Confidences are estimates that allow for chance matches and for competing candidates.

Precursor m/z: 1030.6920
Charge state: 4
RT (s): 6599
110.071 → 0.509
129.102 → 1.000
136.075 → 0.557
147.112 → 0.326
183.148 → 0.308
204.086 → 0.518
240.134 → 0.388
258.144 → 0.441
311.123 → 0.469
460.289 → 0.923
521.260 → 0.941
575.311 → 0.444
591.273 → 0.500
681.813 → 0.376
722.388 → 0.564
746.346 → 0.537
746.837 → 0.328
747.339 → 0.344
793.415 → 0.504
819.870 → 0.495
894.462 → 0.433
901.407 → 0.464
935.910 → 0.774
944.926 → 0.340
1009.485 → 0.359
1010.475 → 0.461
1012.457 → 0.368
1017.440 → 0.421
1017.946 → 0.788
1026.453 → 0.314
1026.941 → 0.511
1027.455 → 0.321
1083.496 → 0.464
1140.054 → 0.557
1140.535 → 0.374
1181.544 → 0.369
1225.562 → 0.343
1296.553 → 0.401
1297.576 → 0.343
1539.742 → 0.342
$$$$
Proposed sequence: GVTVDEHSISEAHEFYSYLQEDADDDGDDTDFGGQKK (90%)
Modified residues: none
Precursor mass error: -0.6 ppm
Explained intensity: 47%
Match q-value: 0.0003
Neutral mass: 4118.739 Da
Stretches of unproven order: G1-T3, V4-A12, L19-G33, G34-K36
Interpreted peaks:
ion	m/z
imm H	110.071
a2	129.102
imm Y	136.075
y1	147.112
b3-H2O	240.134
b3	258.144
y4	460.289
b13²⁺	681.813
b14²⁺	746.346
b15²⁺	819.870
b16²⁺	901.407
b17-H2O²⁺	935.910
b17²⁺	944.926
b18-H2O²⁺	1017.440
b18-H2O²⁺ iso1	1017.946
b18²⁺	1026.453
b12	1225.562

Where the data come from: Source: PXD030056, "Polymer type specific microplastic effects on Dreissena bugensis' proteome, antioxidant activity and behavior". Derived from Dreissena rostriformis bugensis. The sample: material: digestive gland. The proteins had been digested by trypsin. The data come from Q Exactive HF-X.